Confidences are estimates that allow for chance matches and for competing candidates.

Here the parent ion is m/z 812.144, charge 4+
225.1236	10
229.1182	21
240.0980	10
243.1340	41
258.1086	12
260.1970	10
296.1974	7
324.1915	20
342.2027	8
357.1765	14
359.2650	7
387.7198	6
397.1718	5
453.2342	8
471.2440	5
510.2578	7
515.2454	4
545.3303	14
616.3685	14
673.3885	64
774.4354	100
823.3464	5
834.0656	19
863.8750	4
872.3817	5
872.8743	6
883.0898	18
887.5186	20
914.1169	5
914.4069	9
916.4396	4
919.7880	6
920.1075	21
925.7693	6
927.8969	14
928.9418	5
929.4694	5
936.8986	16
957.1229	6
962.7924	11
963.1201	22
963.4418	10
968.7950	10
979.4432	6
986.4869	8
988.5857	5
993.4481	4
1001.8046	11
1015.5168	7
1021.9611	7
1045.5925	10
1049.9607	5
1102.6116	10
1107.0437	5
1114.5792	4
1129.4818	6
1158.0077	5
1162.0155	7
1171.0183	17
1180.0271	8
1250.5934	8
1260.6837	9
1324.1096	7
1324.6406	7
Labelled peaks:
260.20: y(2)
359.27: y(3)
545.33: y(5)
616.37: y(6)
673.39: y(7)
774.44: y(8)
387.72: y(8) 2+
887.52: y(9)
1045.59: y(11)
1102.61: y(12)
1260.68: y(14)
986.49: y(21) 2+
1250.59: y(26) 2+
243.13: b(2)
342.20: b(3)
471.24: b(4)
225.12: b(2)-H2O
324.19: b(3)-H2O
453.23: b(4)-H2O
229.12: internal VE
240.10: internal EQ-H2O
258.11: internal EQ
357.18: internal VEQ
Suggested sequence: EIVEQFGDDQLDAFVAGIGTGGTITGAGEVLK with a calcium ion in place of two protons (+37.947 Da); the site is not settled, probability 90%

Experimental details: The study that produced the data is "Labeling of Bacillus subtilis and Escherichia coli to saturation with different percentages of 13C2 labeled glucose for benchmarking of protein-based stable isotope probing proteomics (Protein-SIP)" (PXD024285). Organisms in this study: Escherichia coli and Bacillus subtilis subsp. subtilis 6051-HGW. The sample was digested using trypsin. Spectra were recorded on Q Exactive Plus using HCD fragmentation.